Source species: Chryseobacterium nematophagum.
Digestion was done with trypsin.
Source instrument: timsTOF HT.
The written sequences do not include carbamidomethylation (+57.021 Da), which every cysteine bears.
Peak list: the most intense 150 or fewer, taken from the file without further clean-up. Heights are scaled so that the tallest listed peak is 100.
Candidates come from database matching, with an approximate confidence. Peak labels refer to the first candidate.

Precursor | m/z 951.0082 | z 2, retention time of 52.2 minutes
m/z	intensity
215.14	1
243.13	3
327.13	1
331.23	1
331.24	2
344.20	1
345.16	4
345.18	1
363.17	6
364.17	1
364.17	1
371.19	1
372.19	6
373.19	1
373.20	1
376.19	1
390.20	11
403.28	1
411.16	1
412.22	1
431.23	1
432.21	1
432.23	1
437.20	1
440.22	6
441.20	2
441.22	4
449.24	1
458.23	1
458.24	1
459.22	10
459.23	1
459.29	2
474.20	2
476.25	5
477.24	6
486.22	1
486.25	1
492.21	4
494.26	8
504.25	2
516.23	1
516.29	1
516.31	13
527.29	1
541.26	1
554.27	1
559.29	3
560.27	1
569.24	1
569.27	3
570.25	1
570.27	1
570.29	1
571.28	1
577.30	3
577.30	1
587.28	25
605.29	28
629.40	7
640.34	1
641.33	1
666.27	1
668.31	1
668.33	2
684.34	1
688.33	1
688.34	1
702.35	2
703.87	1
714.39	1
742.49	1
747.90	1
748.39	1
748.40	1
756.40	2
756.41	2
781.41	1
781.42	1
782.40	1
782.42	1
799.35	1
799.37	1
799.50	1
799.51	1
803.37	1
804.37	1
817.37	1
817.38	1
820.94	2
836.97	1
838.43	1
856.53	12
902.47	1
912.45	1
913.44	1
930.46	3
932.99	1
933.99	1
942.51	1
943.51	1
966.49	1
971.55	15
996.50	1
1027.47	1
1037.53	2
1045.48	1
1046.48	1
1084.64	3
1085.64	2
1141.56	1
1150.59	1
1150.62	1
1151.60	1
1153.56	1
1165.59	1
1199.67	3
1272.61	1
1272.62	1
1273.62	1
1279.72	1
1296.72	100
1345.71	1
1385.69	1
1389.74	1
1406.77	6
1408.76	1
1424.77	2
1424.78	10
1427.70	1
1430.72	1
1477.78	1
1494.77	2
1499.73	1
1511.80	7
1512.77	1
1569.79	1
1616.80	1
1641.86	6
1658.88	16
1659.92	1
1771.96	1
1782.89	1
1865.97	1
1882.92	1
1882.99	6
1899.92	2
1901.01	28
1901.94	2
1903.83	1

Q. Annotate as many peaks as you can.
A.
- 331.24: y3
- 459.29: y5
- 516.31: y6
- 629.40: y7
- 742.49: y8
- 799.51: y9
- 856.53: y10
- 971.55: y11
- 1084.64: y12
- 1199.67: y13
- 1296.72: y14
- 1424.78: y15
- 1511.80: y16
- 756.40: y16^2
- 1658.88: y17
- 1771.96: y18
- 243.13: b2
- 390.20: b3
- 477.24: b4
- 605.29: b5
- 702.35: b6
- 817.38: b7
- 930.46: b8
- 1045.48: b9
- 1272.61: b12
- 1385.69: b13
- 1499.73: b15
- 640.34: y14-NH3^2
- 1406.77: y15-H2O
- 1494.77: y16-NH3
- 747.90: y16-NH3^2
- 1641.86: y17-NH3
- 820.94: y17-H2O^2
- 372.19: b3-H2O
- 459.22: b4-H2O
- 587.28: b5-H2O
- 684.34: b6-H2O
- 799.37: b7-H2O
- 912.45: b8-H2O
- 913.44: b8-NH3
- 1027.47: b9-H2O
- 215.14: a2
- 449.24: a4
- 577.30: a5
- 1901.01: parent
- 345.16: internal FSQ-H2O
- 363.17: internal FSQ
- 441.20: internal PDID
- 476.25: internal IFSQ
- 364.17: internal FSQ isotope
- 364.17: internal FSQ isotope
- 373.20: b3-H2O isotope
- 748.40: y16-NH3^2 isotope
- 1046.48: b9 isotope
- 1085.64: y12 isotope
- 1273.62: b12 isotope

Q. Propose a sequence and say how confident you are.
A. EIFSQPDIDGGLIGGAALK
ID confidence: high
Also possible: none

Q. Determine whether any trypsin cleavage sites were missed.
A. It has none.

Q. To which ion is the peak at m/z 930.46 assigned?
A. Peak at m/z 930.46, assigned b8: the first 8 residues (EIFSQPDI), charge 1+.

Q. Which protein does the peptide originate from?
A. Triosephosphate isomerase (tpiA, A0A3M7L7U7), residues 222 to 240.

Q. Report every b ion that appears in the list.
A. b2, b3, b4, b5, b6, b7, b8, b9, b12, b13 and b15.